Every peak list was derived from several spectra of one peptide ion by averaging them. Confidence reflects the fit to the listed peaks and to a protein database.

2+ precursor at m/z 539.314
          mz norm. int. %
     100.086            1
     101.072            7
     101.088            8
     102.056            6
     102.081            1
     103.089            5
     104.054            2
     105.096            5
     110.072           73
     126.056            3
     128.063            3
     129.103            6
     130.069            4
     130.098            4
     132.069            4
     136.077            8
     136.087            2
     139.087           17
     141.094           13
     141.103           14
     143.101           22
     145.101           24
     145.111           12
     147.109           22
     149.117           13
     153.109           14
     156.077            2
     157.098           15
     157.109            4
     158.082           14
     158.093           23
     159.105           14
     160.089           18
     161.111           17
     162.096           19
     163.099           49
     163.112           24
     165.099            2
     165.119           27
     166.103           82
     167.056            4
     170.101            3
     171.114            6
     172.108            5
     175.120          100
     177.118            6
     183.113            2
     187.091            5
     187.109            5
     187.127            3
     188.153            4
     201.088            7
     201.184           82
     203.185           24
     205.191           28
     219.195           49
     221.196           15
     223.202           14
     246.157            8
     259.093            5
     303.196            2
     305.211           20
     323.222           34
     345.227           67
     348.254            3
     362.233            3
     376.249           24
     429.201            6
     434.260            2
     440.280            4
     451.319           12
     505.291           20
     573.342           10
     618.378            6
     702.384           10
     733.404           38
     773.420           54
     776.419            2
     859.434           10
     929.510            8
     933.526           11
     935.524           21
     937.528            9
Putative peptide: (+304.21)-AEIDVAR [0.99]
PTMs: an iTRAQ 8-plex tag on the N-terminus; Elemental formula: C39[13C]7H80N13[15N]O15; Bond coverage: 6 of 6; Protein: 7-cyano-7-deazaguanine synthase (queC, P77756); Residues the ladder does not order: none
Identified fragments:
| m/z | ion |
|---|---|
| 102.056 | E immonium |
| 157.109 | y1-H2O |
| 158.093 | y1-NH3 |
| 175.120 | y1 |
| 246.157 | y2 |
| 305.211 | tag ion |
| 345.227 | y3 |
| 348.254 | a1 |
| 376.249 | b1 |
| 505.291 | b2 |
| 573.342 | y5 |
| 618.378 | b3 |
| 702.384 | y6 |
| 733.404 | b4 |

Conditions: Sample from Escherichia coli. Fragmentation: HCD.